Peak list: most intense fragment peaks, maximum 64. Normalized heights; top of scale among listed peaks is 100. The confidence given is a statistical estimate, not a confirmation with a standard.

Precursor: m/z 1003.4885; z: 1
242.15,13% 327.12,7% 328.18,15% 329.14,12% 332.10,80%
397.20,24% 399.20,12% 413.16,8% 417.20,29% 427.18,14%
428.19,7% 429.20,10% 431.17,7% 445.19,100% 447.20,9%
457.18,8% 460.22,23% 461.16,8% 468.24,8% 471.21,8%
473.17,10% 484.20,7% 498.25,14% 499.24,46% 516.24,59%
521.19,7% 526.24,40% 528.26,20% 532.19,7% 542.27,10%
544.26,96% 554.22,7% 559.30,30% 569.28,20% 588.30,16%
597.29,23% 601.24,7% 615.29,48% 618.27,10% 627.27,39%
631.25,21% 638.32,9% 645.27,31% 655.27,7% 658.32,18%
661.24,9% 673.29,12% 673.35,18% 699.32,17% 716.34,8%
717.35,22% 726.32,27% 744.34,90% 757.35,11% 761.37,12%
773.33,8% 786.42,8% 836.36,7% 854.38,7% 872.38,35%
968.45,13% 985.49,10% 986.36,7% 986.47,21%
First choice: SEDLVAEQL
Probability correct: 99%
Molecular formula: C42H70N10O18
Mass error: -5.7 ppm
Bond coverage: 6 of 8
From protein: Ral guanine nucleotide dissociation stimulator-like 1 (RGL1, Q9NZL6)
Position in protein: 232-240
Species: Homo sapiens
Interpreted peaks: y4 (460.22) | y5 (559.30) | b3 (332.10) | b4 (445.19) | b5 (544.26) | b6 (615.29) | b7 (744.34) | b8 (872.38) | y2-H2O (242.15) | y5-NH3 (542.27) | b4-H2O (427.18) | b5-H2O (526.24) | b6-H2O (597.29) | b7-H2O (726.32) | b8-H2O (854.38) | a4 (417.20) | a7 (716.34) | prec-H2O (985.49) | prec-NH3 (986.47) | int DLV (328.18) | int AEQ (329.14)

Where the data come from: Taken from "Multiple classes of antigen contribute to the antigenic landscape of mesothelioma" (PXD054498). This one is from Homo sapiens. Recorded for this sample: material: pleural effusion cells; clinical group: epithelioid malignant pleural mesothelioma; extract: HLA class I peptides (W6/32 immunoprecipitation). These are peptides measured without any protease digest. These spectra were measured on Bruker Daltonics timsTOF series.